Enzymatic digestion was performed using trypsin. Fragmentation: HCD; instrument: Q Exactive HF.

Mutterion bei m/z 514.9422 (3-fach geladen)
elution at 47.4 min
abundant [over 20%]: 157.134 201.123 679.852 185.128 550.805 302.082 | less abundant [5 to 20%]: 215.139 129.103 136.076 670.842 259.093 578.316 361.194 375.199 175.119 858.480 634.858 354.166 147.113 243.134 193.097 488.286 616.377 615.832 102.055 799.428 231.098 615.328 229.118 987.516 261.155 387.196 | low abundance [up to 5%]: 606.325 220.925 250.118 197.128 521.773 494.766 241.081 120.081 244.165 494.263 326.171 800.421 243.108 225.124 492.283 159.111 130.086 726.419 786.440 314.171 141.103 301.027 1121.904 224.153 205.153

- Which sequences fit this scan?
    ALEELENQKLNNK (99%)

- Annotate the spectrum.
  147.113 y1+ | 261.155 y2+ | 375.199 y3+ | 488.286 y4+ | 616.377 y5+ | 858.480 y7+ | 987.516 y8+ | 494.263 y8++ | 550.805 y9++ | 615.328 y10++ | 679.852 y11++ | 185.128 b2+ | 314.171 b3+ | 129.103 y1-H2O+ | 130.086 y1-NH3+ | 606.325 y10-H2O++ | 670.842 y11-H2O++ | 157.134 a2+ | 215.139 int(LE-CO) | 225.124 int(LE-H2O) | 231.098 int(EE-CO) | 241.081 int(EE-H2O) | 243.108 int(NQ) | 243.134 int(LE) | 259.093 int(EE) | 102.055 immonium E | 494.766 y8++ isotope

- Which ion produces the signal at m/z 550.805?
  The ion at m/z 550.805 is y9++, corresponding to the last 9 residues (LENQKLNNK), charge 2+.

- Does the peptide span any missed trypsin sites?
  1 (after K9).

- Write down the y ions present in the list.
  y1, y2, y3, y4, y5, y7, y8, y9, y10 and y11.